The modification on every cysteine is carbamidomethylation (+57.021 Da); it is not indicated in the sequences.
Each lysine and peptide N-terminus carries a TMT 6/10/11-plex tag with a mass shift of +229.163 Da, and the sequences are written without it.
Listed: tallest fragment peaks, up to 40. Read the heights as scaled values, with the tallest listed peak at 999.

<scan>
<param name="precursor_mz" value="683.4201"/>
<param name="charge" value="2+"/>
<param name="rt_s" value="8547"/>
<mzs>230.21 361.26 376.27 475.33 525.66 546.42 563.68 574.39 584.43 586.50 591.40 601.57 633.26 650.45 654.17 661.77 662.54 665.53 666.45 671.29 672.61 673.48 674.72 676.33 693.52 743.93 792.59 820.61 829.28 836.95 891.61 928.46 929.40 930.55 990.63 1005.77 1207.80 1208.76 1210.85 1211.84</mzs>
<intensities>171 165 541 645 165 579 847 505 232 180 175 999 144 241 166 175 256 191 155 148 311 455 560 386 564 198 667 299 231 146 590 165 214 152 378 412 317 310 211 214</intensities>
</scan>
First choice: MNVVFAVK (almost certain, 99%)
PTMs: only the fixed ones; Formula: C58[13C]8H110N12[15N]2O14S; Monoisotopic mass: 1364.8256 Da; Bonds covered: 6 of 7; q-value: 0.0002; From protein: Vacuolar protein sorting-associated protein 45 (VPS45, Q9NRW7); Location: 1-8; Measured neutral mass: 1364.826 Da; Stretches of unproven order: A6-V7
Interpreted peaks: 376.27 [y1]; 693.52 [y4]; 792.59 [y5]; 891.61 [y6]; 1005.77 [y7]; 361.26 [b1]; 574.39 [b3]; 673.48 [b4]; 820.61 [b5]; 990.63 [b7]; 475.33 [b2 or y2]; 546.42 [y3 or a3]; 674.72 [precursor-H2O++]

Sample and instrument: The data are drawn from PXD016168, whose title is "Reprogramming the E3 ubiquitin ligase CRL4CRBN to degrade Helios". The sample derives from Homo sapiens. Sample conditions: run type: fraction series; strain: Jurkat; material: cells; health: T-cell acute lymphoblastic leukemia cell line; time: 4 hours; tmt channels: vehicle (DMSO) x3, ALV1 1 µM, ALV2 1 µM; fraction: 16. Proteolysis: trypsin. For these measurements the instrument was Orbitrap Fusion Lumos and fragmentation was done by CID. Fragment masses are of low resolution, good to about 0.5 m/z.